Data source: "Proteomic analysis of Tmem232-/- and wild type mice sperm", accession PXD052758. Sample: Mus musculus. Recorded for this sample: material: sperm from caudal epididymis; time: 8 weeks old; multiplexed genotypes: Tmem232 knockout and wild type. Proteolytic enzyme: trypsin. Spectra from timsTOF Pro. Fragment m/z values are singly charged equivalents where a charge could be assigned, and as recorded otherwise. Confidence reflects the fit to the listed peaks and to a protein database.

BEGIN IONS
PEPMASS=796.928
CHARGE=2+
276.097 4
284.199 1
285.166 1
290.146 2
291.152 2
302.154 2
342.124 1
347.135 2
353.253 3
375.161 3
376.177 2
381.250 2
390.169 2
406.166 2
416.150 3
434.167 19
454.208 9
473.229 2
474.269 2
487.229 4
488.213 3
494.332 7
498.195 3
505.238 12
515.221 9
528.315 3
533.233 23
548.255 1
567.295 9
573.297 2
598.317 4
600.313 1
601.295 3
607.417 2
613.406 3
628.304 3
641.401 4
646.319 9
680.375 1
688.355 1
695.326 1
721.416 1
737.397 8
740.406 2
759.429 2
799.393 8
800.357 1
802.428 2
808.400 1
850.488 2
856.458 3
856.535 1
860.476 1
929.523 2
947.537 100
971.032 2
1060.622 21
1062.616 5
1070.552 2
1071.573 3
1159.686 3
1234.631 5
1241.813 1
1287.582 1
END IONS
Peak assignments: internal GW[Dioxidation] 276.097, internal IGL 284.199, internal AGW[Dioxidation] 347.135, internal IPIG 381.250, b4-H2O 416.150, b4 434.167, y3 454.208, y8 2+ 474.269, internal PIGLL 494.332, a5 505.238, b5-H2O 515.221, b5 533.233, y4 567.295, b6-H2O 628.304, internal PIGLLF 641.401, b6 646.319, y5 680.375, y6 737.397, y7 850.488, b8 856.458, y8 947.537, y9 1060.622, y10 1159.686
Candidate peptides:
1. SAGW[Dioxidation]VIPIGLLFC[Carbamidomethyl]K | probable
Theoretical neutral mass: 1591.8432 Da; Matched intensity: 74%; Observed mass: 1591.841 Da; Order not shown by the fragments: S1-W4, F12-K14